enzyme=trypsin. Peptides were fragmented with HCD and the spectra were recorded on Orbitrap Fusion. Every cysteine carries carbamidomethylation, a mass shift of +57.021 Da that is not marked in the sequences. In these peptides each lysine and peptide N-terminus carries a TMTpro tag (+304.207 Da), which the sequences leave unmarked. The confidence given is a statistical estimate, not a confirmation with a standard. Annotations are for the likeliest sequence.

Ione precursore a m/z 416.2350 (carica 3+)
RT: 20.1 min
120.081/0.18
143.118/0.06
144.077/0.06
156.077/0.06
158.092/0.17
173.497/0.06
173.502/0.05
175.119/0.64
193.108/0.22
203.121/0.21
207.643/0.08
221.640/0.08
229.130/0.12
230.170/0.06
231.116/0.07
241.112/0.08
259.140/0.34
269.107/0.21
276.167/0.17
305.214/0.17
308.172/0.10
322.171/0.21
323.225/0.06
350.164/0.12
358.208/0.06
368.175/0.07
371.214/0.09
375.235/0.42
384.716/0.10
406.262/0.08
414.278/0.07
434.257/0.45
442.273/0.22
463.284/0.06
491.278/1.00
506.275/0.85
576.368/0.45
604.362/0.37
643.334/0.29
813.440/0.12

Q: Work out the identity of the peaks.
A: 158.092 y1-NH3, 175.119 y1, 203.121 int MV-CO, 231.116 int MV, 241.112 int HM-CO, 259.140 y2-NH3, 269.107 int HM, 276.167 y2, 305.214 cleaved tag, 308.172 int GIH, 322.171 y5(2+), 358.208 y3-NH3, 368.175 int HMV, 371.214 b4(2+), 375.235 y3, 406.262 a1, 434.257 b1, 463.284 a2, 491.278 b2, 506.275 y4, 576.368 a3, 604.362 b3, 643.334 y5, 813.440 y7

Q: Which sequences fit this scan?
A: EGIHMVTR
P(correct): 99%
Could also be: none

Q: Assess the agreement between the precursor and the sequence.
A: m/z (calc) = 416.2348; error = +0.6 ppm.